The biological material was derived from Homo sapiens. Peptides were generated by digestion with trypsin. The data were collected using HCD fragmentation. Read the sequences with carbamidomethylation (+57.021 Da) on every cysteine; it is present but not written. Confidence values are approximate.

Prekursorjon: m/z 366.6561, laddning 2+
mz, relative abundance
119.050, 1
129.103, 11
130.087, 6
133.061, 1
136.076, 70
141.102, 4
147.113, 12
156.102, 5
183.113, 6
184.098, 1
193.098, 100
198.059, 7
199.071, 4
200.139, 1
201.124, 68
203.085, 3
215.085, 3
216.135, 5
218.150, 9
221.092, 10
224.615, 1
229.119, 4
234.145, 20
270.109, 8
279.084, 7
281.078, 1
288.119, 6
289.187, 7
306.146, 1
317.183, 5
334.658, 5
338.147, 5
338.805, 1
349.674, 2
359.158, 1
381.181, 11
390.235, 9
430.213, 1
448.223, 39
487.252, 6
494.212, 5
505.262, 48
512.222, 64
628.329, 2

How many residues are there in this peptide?
Number of residues: 6.

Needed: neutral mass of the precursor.
731.298 Da, from (m/z − 1.00728) × 2.

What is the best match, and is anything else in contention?
GYMM(+15.99)SK
Match confidence: good
Lower-ranked matches: none found

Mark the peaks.
- 147.11: y1
- 234.15: y2
- 381.18: y3
- 512.22: y4
- 338.15: y5++
- 221.09: b2
- 129.10: y1-H2O
- 130.09: y1-NH3
- 216.14: y2-H2O
- 317.18: y3-CH4SO
- 448.22: y4-CH4SO
- 494.21: y4-H2O
- 306.15: y5-CH4SO++
- 203.09: b2-H2O
- 193.10: a2
- 334.66: prec-CH4SO++
- 279.08: MM(+15.99) internal
- 136.08: imm. Y

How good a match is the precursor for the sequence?
The theoretical m/z is 366.6564, which gives an error of -0.8 ppm.